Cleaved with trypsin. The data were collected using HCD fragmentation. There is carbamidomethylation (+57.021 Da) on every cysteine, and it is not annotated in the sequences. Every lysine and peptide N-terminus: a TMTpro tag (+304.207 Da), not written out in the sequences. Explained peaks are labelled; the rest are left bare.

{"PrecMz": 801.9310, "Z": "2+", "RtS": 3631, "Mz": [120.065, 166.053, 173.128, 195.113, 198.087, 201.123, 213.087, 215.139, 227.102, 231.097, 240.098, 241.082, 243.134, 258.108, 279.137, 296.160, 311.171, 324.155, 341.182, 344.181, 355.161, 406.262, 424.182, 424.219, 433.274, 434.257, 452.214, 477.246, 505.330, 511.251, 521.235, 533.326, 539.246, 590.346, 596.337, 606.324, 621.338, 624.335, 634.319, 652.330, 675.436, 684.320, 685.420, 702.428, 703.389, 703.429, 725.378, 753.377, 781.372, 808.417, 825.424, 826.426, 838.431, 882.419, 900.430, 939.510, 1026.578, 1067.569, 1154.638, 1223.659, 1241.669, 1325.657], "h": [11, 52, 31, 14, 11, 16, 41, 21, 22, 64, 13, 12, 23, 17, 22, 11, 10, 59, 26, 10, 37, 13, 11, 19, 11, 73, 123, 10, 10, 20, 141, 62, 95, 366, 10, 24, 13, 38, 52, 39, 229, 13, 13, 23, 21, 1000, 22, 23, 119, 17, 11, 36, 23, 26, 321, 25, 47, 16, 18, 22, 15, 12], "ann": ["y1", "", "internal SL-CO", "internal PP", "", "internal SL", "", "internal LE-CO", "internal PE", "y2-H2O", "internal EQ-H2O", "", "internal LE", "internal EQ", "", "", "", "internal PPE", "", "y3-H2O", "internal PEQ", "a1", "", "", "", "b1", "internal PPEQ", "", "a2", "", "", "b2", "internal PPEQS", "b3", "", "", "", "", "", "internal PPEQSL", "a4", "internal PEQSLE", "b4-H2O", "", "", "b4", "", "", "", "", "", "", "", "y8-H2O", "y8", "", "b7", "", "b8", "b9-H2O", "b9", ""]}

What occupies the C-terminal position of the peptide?
T = threonine.

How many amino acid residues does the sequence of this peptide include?
12 residues.

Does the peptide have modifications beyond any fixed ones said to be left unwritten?
No, there is none to report.

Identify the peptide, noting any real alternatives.
#1 EVGIPPEQSLET - secure, 99%

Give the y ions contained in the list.
y1 and y8.

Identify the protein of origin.
Actin-related protein 3 (Actr3, Q99JY9), residues 212 to 223; number of other genes with the same peptide: 1.

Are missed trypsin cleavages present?
No missed cleavages.